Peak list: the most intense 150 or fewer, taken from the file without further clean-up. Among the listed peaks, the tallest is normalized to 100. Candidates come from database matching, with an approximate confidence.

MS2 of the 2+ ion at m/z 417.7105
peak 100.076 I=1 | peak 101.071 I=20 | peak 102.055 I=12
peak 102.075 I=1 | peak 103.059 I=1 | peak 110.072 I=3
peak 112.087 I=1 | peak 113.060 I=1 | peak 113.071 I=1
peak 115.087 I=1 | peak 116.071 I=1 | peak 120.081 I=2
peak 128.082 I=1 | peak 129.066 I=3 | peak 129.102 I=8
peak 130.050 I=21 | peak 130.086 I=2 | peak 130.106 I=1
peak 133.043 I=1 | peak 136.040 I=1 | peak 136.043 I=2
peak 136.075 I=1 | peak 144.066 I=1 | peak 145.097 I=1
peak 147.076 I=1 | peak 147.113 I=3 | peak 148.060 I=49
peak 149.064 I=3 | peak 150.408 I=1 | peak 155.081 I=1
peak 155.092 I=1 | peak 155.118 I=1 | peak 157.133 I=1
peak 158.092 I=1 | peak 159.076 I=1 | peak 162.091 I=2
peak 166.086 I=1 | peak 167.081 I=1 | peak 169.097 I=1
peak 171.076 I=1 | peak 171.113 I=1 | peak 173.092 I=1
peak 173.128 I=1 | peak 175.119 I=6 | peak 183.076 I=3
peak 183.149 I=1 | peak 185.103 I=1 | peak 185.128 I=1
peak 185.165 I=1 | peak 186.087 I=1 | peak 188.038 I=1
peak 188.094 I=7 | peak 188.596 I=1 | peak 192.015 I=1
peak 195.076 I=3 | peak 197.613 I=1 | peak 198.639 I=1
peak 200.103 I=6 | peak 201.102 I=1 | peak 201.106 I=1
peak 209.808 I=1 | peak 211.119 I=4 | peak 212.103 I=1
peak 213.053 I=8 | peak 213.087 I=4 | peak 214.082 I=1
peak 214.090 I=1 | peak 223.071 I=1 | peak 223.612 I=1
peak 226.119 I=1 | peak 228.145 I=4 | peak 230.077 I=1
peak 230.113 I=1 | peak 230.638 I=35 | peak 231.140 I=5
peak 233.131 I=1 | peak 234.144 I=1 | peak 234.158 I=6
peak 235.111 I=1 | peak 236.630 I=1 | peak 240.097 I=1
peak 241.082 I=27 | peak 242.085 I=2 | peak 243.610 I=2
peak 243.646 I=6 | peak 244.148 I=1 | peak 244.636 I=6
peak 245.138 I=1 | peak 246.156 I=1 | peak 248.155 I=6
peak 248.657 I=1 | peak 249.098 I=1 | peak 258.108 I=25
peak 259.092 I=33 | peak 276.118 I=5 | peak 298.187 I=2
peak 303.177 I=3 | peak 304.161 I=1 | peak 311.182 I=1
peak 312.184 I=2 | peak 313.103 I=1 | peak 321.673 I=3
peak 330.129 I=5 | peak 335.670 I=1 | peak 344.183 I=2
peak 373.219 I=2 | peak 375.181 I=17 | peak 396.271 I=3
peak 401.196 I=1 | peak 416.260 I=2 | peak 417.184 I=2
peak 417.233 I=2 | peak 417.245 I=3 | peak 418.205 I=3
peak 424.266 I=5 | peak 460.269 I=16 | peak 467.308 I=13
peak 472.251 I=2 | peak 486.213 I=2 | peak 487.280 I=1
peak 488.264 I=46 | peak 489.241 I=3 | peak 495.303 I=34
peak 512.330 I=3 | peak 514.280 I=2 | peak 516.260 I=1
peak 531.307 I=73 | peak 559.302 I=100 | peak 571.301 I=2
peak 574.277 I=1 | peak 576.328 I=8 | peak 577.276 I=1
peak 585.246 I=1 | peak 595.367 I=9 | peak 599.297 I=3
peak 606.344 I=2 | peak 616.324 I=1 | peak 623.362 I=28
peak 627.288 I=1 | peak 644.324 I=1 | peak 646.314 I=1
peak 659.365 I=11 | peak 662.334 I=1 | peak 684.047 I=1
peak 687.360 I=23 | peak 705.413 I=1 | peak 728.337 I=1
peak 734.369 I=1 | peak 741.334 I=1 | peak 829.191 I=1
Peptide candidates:
* ARM[Oxidation]LAQE - 98%
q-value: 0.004
Measured neutral mass: 833.406 Da
Peptide ends: one end was not made by the enzyme
Order not fixed by the main ion series: A1-R2
Explained peaks:
- 559.302: b5
- 531.307: a5
- 148.060: y1
- 488.264: b4
- 495.303: b5-CH4SO
- 259.092: y2-NH3
- 623.362: b6-CH4SO
- 258.108: y2-H2O
- 687.360: b6
- 130.050: y1-H2O
- 101.071: imm(Q)
- 375.181: b3
- 460.269: a4
- 102.055: imm(E)
- 659.365: a6
- 244.636: b4²⁺
- 200.103: AQ internal
- 330.129: y3-NH3
- 276.118: y2
- 424.266: b4-CH4SO
- 228.145: b2
- 211.119: b2-NH3
- 149.064: y1 13C
- 344.183: b6²⁺
- 335.670: b6-NH3²⁺
- 311.182: b3-CH4SO
- 185.128: LA internal
- 157.133: LA-CO internal
- 102.075: imm(Q) 13C
- 103.059: imm(E) 13C
- 201.106: AQ internal 13C
- 112.087: imm(R-NH3)
- 245.138: b4²⁺ 13C

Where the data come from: Organism: Homo sapiens. Conditions of this sample: strain: U2OS; material: cell lysate pull-down (bound fraction); extract: nanotrap immunoprecipitation. The digestion used trypsin. These spectra were measured on Q Exactive HF. Fragments with a clear isotope pattern were recalculated as singly charged ions.